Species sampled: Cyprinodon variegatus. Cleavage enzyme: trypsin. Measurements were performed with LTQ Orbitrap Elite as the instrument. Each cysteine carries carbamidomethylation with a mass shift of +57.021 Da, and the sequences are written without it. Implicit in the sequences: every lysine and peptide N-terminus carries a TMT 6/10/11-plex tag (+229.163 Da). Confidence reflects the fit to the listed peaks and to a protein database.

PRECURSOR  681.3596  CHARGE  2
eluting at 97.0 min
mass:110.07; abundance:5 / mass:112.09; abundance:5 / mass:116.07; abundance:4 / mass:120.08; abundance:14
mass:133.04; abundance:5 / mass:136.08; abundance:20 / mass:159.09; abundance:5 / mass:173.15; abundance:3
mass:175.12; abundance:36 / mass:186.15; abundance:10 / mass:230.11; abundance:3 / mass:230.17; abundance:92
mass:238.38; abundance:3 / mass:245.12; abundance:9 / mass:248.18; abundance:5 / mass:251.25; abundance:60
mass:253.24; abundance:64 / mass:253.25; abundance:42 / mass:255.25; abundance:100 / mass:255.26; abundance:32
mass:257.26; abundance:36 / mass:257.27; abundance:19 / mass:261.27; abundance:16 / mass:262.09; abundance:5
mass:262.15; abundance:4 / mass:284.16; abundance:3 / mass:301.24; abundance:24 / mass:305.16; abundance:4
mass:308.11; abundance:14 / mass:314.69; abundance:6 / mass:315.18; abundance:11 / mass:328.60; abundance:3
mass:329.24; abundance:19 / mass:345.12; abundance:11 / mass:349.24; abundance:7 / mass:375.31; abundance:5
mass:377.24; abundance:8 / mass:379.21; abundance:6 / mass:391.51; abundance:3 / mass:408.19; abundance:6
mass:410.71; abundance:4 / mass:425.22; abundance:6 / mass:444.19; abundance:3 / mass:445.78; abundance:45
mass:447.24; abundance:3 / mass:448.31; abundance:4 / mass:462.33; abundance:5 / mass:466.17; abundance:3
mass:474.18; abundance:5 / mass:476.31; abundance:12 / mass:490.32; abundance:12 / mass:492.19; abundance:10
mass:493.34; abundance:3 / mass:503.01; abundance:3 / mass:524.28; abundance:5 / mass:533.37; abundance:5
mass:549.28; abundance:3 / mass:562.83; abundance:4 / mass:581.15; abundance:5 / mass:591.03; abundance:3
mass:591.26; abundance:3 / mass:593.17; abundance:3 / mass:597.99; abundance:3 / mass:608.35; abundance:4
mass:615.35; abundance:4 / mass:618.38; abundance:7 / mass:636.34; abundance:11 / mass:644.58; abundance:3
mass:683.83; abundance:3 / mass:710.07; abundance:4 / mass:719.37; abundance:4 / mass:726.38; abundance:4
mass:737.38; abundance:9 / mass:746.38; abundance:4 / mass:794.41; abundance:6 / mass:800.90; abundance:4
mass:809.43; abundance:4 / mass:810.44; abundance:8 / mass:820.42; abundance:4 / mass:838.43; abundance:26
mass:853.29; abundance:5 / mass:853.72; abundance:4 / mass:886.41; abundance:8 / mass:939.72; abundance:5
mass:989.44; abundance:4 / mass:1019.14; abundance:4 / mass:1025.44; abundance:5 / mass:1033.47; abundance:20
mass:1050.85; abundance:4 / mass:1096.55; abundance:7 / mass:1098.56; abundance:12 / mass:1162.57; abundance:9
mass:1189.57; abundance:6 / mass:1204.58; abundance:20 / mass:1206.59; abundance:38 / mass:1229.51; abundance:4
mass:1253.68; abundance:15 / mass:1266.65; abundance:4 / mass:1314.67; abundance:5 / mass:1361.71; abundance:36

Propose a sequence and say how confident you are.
{"VFCTTVYSR": "high"}

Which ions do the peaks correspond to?
112.09 Imm-R-NH3 | 120.08 Imm-F | 133.04 Imm-C(cam) | 136.08 Imm-Y | 175.12 y1 | 230.17 whole tag | 245.12 y2-NH3 | 262.15 y2 | 301.24 a1 | 329.24 b1 | 408.19 y3-NH3 | 425.22 y3 | 448.31 a2 | 476.31 b2 | 524.28 y4 | 608.35 a3 | 636.34 b3 | 719.37 b4-H2O | 726.38 y6 | 737.38 b4 | 810.44 a5 | 820.42 b5-H2O | 838.43 b5 | 886.41 y7 | 1033.47 y8 | 1361.71 precursor

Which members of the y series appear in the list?
y1, y2, y3, y4, y6, y7 and y8.